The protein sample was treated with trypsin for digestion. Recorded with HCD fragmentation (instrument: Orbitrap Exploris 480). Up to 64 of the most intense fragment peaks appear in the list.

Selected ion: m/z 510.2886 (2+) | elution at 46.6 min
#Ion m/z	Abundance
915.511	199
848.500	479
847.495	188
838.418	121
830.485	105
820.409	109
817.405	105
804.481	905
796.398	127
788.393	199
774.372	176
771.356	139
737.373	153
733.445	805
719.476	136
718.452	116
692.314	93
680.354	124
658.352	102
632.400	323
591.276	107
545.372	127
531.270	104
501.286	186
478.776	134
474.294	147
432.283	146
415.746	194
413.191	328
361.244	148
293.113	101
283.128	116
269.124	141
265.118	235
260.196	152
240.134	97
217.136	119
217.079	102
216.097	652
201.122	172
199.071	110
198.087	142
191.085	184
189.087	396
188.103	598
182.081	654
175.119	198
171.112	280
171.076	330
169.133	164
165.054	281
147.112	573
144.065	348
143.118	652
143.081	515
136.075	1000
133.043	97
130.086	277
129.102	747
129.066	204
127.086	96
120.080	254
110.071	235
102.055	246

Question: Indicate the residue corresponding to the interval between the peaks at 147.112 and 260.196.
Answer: The step is 113.084; leucine or isoleucine (L/I) has residue mass 113.084 and matches it.

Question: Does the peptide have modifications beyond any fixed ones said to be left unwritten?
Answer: No modifications to list.

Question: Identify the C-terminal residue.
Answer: Lysine (K).

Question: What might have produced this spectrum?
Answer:
  NTATSLATIK	99%

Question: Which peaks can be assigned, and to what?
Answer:
y_1-H2O	129.102
y_1-NH3	130.086
y_1	147.112
a_2	188.103
b_2-H2O	198.087
b_2-NH3	199.071
b_2	216.097
y_2	260.196
b_3-H2O	269.124
y_3	361.244
y_4	432.283
precursor-H2O(2+)	501.286
y_5	545.372
y_6	632.400
y_7	733.445
y_8	804.481

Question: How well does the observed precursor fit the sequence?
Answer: Theoretical m/z 510.2902; mass error -3.2 ppm.

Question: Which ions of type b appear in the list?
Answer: b2.